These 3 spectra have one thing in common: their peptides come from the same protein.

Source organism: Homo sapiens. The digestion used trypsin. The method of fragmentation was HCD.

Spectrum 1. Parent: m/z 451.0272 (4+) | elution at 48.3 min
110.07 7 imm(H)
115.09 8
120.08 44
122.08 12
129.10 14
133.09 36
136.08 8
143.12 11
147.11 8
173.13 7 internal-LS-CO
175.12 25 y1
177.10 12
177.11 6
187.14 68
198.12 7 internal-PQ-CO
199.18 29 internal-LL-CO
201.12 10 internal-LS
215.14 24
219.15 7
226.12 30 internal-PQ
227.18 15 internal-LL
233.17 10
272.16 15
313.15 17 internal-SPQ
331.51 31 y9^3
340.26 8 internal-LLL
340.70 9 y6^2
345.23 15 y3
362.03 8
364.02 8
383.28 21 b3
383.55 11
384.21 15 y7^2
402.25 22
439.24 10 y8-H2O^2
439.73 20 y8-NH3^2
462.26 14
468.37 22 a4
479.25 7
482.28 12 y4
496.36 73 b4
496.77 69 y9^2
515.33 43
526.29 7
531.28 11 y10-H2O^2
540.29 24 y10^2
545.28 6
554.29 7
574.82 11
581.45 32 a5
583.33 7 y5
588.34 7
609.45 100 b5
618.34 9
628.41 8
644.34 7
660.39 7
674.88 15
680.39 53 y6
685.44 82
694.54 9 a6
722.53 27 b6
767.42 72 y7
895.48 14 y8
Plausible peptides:
* RLLLLLSPQSPTHGLR (prob. 99%)

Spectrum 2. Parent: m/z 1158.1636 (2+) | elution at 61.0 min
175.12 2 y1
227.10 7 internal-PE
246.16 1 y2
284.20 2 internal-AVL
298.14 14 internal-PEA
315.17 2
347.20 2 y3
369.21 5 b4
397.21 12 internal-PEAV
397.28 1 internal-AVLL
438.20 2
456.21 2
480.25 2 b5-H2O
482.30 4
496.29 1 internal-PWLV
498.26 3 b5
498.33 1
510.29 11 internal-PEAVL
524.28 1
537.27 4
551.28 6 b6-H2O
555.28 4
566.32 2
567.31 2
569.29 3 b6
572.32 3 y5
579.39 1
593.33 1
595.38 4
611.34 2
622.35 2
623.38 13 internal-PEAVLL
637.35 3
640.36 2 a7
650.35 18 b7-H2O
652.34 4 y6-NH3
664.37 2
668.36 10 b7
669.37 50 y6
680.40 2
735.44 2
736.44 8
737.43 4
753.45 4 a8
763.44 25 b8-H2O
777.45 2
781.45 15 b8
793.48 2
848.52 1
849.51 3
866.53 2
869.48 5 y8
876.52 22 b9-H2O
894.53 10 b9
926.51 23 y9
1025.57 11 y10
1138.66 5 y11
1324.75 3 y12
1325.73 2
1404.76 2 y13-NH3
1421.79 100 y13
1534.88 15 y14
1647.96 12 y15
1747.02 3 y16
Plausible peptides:
* LGTPEAVLLPWLVGSLPPQTAR (prob. 99%)

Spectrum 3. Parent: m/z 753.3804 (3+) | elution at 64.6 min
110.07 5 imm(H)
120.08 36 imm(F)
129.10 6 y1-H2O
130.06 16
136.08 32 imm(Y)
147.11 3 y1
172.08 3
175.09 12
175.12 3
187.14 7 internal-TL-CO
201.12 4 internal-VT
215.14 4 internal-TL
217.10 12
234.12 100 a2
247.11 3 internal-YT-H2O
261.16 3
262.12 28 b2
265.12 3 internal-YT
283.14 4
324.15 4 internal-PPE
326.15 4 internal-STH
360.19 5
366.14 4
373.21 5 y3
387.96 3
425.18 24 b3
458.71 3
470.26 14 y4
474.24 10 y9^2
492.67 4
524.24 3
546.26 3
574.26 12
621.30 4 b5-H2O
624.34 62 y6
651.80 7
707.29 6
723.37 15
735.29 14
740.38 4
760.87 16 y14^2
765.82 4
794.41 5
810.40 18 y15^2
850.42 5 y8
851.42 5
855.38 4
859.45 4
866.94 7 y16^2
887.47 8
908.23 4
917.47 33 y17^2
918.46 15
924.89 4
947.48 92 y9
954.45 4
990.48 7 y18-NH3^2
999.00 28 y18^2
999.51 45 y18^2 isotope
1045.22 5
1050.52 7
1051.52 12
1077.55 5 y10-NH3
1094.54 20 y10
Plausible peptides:
* NFYTLVTSTHFPPEPGPPEK (prob. 99%)

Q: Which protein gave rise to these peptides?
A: Protein fuzzy homolog (FUZ, Q9BT04).

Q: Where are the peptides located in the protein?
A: LGTPEAVLLPWLVGSLPPQTAR (197-218), NFYTLVTSTHFPPEPGPPEK (332-351), RLLLLLSPQSPTHGLR (389-404).

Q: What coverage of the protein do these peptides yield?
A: Of 418 residues, they cover 58 (14%).